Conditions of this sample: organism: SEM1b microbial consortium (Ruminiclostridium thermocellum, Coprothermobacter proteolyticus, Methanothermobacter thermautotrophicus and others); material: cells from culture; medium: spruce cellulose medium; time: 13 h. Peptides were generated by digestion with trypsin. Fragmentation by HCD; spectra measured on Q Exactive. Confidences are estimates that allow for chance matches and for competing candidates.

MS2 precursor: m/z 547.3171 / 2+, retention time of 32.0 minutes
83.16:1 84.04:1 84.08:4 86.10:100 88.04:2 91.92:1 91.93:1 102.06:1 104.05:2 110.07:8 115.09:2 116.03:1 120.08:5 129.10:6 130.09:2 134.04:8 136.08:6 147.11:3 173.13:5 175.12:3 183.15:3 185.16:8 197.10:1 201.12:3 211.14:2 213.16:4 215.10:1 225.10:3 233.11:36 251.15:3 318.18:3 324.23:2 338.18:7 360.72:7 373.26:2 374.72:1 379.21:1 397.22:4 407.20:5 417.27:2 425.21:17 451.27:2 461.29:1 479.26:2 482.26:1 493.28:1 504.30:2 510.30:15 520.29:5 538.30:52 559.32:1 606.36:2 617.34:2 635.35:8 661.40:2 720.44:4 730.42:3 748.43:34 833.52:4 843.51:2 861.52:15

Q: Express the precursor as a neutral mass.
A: Applying (m/z − 1.00728) × 2 yields 1092.620 Da.

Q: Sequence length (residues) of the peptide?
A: Residues: 10.

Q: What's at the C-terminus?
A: Aspartate, symbol D.

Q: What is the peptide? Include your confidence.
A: SLSHLPIIVD [99%]

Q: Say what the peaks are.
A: 86.10 Imm-L/I | 88.04 Imm-D | 110.07 Imm-H | 116.03 y1-H2O | 134.04 y1 | 173.13 a2 | 183.15 internal LP-CO | 185.16 internal IV-CO | 197.10 internal SH-CO | 201.12 b2 | 211.14 internal LP | 213.16 internal IV | 215.10 y2-H2O | 225.10 internal SH | 233.11 y2 | 251.15 internal HL | 318.18 b6²⁺ | 324.23 internal LPI | 338.18 internal LSH | 374.72 b7²⁺ | 397.22 a4 | 407.20 b4-H2O | 425.21 b4 | 451.27 internal LSHL | 461.29 internal HLPI | 510.30 a5 | 520.29 b5-H2O | 538.30 b5 | 617.34 b6-H2O | 635.35 b6 | 720.44 a7 | 730.42 b7-H2O | 748.43 b7 | 833.52 a8 | 843.51 b8-H2O | 861.52 b8

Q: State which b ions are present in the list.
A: b2, b4, b5, b6, b7 and b8.

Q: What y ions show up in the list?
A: y1 and y2.

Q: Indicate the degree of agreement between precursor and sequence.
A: The calculated m/z comes out at 547.3162, for an error of +1.6 ppm.

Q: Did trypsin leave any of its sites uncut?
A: No, none.